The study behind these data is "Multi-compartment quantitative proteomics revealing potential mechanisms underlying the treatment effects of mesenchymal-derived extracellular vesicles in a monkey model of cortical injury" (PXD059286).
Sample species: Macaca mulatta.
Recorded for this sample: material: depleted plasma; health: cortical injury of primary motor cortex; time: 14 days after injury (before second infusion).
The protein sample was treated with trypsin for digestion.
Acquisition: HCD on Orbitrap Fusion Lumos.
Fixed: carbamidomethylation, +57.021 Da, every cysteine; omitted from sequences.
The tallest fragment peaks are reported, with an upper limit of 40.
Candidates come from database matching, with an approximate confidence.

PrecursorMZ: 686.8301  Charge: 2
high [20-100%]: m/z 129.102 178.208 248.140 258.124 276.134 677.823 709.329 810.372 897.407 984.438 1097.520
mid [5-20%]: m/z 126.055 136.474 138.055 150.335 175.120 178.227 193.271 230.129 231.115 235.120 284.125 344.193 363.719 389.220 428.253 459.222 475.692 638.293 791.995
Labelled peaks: {"638.29": "y5", "709.33": "y6 +A", "810.37": "y7 +T", "897.41": "y8 +S", "984.44": "y9 +S", "1097.52": "y10 +I", "276.13": "b2 +QF", "389.22": "b3 +I", "258.12": "b2-H2O", "459.22": "b4-NH3", "248.14": "a2", "677.82": "precursor-H2O^2+"}
Assignment: QFISSTAYNREG, probability 0.99
Elemental formula: C59H89N17O21; Precursor mass error: +2.7 ppm; Share of listed intensity explained: 62%; Backbone bonds with an ion: 6 of 11; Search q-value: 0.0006; Residues the ladder does not order: Q1-F2, Y8-G12